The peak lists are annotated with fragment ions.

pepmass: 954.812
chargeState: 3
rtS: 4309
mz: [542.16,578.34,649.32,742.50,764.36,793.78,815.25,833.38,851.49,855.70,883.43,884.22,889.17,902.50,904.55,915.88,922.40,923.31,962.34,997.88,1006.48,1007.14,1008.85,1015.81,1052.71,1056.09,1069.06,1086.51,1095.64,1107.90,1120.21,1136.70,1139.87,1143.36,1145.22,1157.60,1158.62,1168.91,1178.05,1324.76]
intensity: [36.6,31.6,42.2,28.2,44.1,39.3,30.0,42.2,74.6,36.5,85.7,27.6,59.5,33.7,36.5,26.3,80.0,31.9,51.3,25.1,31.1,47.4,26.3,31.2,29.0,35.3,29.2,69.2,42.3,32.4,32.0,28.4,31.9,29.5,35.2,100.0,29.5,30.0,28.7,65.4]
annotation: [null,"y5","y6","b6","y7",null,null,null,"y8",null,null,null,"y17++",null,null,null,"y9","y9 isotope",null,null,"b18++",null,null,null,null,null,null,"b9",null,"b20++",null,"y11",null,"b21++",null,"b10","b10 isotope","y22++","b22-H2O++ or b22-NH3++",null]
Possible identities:
1) LVWQQSSQEAPIM(+15.99)VITLASDASSQTR (90%)
Elemental formula: C122H200N34O43S
Intensity explained: 47%
Bond coverage: 10 of 25
From protein: Protein bassoon (Bsn, O88737)
Position in protein: 1548-1573
Observed mass: 2861.414 Da

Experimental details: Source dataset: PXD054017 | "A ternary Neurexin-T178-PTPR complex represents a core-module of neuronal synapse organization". Species in the dataset: Mus musculus and Rattus norvegicus. Sample details: material: brain membrane fraction; treatment: affinity purification with anti-NRX1A; method: Orbitrap Elite, CID top10. The digest was prepared with trypsin. Dissociation method: CID. Fragment masses are of low resolution, good to about 0.5 m/z.